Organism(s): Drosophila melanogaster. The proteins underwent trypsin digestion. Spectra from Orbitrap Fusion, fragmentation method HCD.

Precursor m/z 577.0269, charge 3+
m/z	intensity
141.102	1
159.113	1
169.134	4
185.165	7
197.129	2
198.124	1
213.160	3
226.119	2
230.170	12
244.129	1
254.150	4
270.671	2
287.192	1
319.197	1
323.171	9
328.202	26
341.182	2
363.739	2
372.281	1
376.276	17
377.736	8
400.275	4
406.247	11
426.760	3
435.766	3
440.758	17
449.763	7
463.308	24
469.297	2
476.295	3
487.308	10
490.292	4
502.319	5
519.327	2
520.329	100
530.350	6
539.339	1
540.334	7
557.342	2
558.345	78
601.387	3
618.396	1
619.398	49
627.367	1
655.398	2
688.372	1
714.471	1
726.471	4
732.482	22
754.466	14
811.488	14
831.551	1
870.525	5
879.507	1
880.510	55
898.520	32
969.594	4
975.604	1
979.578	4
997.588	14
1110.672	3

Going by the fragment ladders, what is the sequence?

Neutral mass 1728.059 Da (precursor m/z 577.0269, 3+).

y ions, from the C-terminus, starting at water plus a proton (19.018):
y1 376.276: +357.258 = K(+229.16)
y2 463.308: +87.032 = S
y3 520.329: +57.021 = G
y4 619.398: +99.069 = V
y5 732.482: +113.084 = L/I
y6 831.551: +99.069 = V
y8 975.604: +144.053 = a gap that fits G + S (order open)
Intact peptide (MH+) less the final y ion: 753.46 = residues left unassigned

b ions, from the N-terminus, starting at a proton (1.007):
b1 287.192: +286.185 = G with the terminal +229.16
b2 400.275: +113.083 = L/I
b3 487.308: +87.033 = S
b4 558.345: +71.037 = A
b5 655.398: +97.053 = P
b6 754.466: +99.068 = V
b7 811.488: +57.022 = G
b8 898.520: +87.032 = S
b9 997.588: +99.068 = V
b10 1110.672: +113.084 = L/I

Match = (tmt)-GLSAPVGSVLVGSK(tmt), mass (calc.) = 1728.055 Da. The masses do not tell L from I, so that choice is not read from the ladders.

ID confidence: very strong
Identified fragments: 169.134 int PV-28, 185.165 int VL-28, 197.129 int PV, 213.160 int VL, 226.119 int VGS-18, 230.170 intact tag, 244.129 int VGS, 254.150 int PVG, 287.192 b1, 341.182 int PVGS, 372.281 a2, 376.276 y1, 400.275 b2, 463.308 y2, 469.297 b3-18, 487.308 b3, 502.319 y3-18, 520.329 y3, 530.350 a4, 540.334 b4-18, 558.345 b4, 601.387 y4-18, 619.398 y4, 655.398 b5, 714.471 y5-18, 726.471 a6, 732.482 y5, 754.466 b6, 811.488 b7, 831.551 y6, 870.525 a8, 880.510 b8-18, 898.520 b8, 969.594 a9, 975.604 y8, 979.578 b9-18, 997.588 b9, 1110.672 b10